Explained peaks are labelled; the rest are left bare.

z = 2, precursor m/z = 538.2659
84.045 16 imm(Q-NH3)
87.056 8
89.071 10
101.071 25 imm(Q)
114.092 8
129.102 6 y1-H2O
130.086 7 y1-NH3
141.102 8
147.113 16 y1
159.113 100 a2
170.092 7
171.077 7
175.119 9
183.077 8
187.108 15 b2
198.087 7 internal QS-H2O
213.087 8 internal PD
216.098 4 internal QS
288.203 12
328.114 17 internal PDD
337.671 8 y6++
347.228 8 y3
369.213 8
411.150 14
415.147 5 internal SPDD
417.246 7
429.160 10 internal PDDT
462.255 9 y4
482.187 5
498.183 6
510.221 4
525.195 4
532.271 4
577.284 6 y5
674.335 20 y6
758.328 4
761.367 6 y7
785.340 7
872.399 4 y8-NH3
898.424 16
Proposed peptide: SVQSPDDTVK
How sure: high
PTMs: none; Mass error: -1.9 ppm; Bonds covered: 7 of 9; Specificity: one end was not made by the enzyme

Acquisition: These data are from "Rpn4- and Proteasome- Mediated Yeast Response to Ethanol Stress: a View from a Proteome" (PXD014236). The sample originates from Saccharomyces cerevisiae. Conditions of this sample: medium: YPD. Proteins were cut into peptides with trypsin. Instrument of acquisition: Q Exactive HF.